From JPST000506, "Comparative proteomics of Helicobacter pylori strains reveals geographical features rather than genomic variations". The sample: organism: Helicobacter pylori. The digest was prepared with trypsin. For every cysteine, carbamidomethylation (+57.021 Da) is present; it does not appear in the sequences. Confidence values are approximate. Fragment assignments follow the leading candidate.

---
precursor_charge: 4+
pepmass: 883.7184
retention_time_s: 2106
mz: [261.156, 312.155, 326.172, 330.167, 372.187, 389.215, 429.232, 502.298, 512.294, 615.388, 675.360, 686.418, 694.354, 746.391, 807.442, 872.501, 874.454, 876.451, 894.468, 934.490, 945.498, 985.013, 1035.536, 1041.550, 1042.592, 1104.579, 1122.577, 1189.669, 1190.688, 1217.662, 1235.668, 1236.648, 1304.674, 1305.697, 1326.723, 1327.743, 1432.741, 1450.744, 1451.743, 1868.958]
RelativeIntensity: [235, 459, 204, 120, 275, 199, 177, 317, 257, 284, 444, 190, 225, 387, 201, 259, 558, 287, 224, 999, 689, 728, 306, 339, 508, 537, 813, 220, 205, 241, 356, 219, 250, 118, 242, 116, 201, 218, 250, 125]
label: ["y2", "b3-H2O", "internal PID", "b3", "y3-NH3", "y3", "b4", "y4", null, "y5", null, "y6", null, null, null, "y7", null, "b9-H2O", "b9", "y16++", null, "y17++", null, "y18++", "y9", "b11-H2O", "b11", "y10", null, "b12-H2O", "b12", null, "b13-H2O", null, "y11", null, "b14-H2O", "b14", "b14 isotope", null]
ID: ESLVSAGHLLDISQITPIDSEHFGLWALLQNK
Certainty: very strong
Runners-up: none
Precursor error: +1.0 ppm; Intensity explained: 70%; Backbone bonds with an ion: 17 of 31; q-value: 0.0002; Protein match: 1-deoxy-D-xylulose 5-phosphate reductoisomerase (dxr, P56139); Position in protein: 115-146